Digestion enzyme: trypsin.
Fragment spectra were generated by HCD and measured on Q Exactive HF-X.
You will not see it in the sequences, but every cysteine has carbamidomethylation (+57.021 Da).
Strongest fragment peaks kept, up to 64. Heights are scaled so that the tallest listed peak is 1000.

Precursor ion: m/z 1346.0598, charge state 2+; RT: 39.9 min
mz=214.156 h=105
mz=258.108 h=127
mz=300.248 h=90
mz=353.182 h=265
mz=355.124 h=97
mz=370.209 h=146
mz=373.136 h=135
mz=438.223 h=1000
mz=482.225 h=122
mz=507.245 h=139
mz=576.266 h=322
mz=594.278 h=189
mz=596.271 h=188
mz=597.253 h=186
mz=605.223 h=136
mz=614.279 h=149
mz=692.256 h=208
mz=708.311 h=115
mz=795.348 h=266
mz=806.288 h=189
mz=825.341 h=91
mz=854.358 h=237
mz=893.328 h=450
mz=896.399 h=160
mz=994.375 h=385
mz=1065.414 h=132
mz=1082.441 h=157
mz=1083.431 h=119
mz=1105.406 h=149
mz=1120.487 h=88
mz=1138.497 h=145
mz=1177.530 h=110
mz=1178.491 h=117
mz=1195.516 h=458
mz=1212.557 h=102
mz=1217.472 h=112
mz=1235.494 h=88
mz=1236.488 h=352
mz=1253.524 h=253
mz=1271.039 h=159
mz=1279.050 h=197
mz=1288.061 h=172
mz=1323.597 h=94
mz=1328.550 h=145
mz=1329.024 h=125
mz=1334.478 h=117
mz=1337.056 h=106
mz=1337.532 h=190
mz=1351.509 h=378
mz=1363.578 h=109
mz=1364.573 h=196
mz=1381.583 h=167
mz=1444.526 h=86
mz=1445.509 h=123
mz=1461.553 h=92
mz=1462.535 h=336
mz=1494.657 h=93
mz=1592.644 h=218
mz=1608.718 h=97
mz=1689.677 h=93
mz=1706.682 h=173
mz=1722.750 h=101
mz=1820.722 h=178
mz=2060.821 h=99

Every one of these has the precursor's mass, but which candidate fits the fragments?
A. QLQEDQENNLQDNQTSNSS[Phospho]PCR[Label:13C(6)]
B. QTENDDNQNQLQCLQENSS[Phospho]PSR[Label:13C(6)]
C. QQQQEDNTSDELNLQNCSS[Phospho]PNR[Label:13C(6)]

A fits best.

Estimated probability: 99%
Identified fragments: 214.156 a2; 258.108 int. QE; 353.182 b3-NH3; 355.124 int. QED-H2O; 370.209 b3; 373.136 int. QED; 438.223 y3; 482.225 b4-NH3; 507.245 y4-H3PO4; 594.278 y5-H3PO4; 596.271 b5-H2O; 597.253 b5-NH3; 605.223 y4; 614.279 b5; 692.256 y5; 708.311 y6-H3PO4; 795.348 y7-H3PO4; 806.288 y6; 854.358 b7-NH3; 893.328 y7; 896.399 y8-H3PO4; 994.375 y8; 1082.441 b9-NH3; 1105.406 y9-NH3; 1138.497 y10-H3PO4; 1195.516 b10-NH3; 1212.557 b10; 1236.488 y10; 1253.524 y11-H3PO4; 1323.597 b11-NH3; 1334.478 y11-NH3; 1337.056 prec-H2O 2+; 1337.532 prec-NH3 2+; 1351.509 y11; 1381.583 y12-H3PO4; 1461.553 y12-H2O; 1462.535 y12-NH3; 1494.657 y13-H3PO4; 1592.644 y13; 1608.718 y14-H3PO4; 1689.677 y14-NH3; 1706.682 y14; 1722.750 y15-H3PO4; 1820.722 y15; 2060.821 y17-NH3